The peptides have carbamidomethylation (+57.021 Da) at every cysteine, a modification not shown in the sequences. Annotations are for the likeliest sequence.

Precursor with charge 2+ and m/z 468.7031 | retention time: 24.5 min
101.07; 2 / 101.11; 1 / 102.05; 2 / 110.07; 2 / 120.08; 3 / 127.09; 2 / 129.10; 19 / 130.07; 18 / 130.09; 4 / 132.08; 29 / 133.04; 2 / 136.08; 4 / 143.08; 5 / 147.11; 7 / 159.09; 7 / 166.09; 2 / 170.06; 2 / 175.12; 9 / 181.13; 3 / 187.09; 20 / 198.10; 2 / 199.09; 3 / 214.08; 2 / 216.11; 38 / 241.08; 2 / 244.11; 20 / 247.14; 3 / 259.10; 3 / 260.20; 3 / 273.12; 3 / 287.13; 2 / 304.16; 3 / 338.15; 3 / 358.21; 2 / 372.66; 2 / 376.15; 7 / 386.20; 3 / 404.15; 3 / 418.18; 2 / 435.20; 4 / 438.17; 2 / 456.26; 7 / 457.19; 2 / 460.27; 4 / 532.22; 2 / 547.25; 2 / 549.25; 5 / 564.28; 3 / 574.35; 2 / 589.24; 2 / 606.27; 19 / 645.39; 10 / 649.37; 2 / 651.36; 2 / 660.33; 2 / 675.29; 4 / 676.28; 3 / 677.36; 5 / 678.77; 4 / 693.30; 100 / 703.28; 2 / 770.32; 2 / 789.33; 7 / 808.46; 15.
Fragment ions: y1 at 175.12 | y2 at 304.16 | y3 at 435.20 | y4 at 549.25 | y5 at 606.27 | y6 at 693.30 | b2 at 244.11 | y2-NH3 at 287.13 | y3-NH3 at 418.18 | y4-NH3 at 532.22 | y5-NH3 at 589.24 | y6-H2O at 675.29 | y6-NH3 at 676.28 | y6-H2O^2 at 338.15 | a2 at 216.11 | int SGN at 259.10 | imm E at 102.05 | imm W at 159.09
Suggested sequence: GWSGNMER - near certain
PTMs: none | Precursor mass error: -0.3 ppm | Peptide ends: one end was not made by the enzyme | Residues whose order the peaks leave open: G1-W2

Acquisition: The sample was taken from Homo sapiens. Experimental condition: strain: HEK293T; material: cells, anti-FLAG immunoprecipitate (DVL3 gel band); genotype: FLAG-DVL3 overexpression; treatment: CK2α co-expression; extract: unenriched digest. The protein sample was treated with trypsin for digestion. Mass spectrometer: LTQ Orbitrap Elite. Fragmentation method: HCD.